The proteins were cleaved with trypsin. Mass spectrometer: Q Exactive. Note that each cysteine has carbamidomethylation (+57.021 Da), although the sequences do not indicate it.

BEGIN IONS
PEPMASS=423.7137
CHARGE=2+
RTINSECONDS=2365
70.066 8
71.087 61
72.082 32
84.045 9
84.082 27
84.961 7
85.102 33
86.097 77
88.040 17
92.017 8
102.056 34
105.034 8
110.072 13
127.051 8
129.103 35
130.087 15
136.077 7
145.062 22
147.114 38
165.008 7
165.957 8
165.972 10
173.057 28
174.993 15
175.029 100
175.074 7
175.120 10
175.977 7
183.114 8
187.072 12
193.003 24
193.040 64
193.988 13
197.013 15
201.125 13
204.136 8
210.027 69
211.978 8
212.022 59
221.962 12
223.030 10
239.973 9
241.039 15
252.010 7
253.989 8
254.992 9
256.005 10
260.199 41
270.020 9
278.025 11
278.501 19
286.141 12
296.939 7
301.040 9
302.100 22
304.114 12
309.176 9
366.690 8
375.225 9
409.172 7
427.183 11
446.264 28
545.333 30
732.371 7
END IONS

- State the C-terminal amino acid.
  Lysine (K)

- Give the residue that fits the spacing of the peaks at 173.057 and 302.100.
  The two peaks differ by 129.043; this matches glutamate (E), residue mass 129.043.

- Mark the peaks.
  72.082 -> imm V; 84.045 -> imm E-H2O; 84.082 -> imm K-NH3; 86.097 -> imm L/I; 88.040 -> a1; 102.056 -> imm E; 129.103 -> y1-H2O; 130.087 -> y1-NH3; 145.062 -> a2; 147.114 -> y1; 173.057 -> b2; 260.199 -> y2; 286.141 -> GEV internal; 302.100 -> b3; 375.225 -> y3; 446.264 -> y4; 545.333 -> y5

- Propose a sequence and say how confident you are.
  DGEVADIK
Confidence: 0.99

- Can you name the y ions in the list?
  y1, y2, y3, y4 and y5.

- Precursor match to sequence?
  From the calculated m/z, 423.7138, an error of -0.3 ppm follows.

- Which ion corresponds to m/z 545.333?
  m/z: 545.333 | Ion: y5 | Description: the last 5 residues (VADIK), charge 1+

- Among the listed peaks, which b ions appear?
  b2 and b3.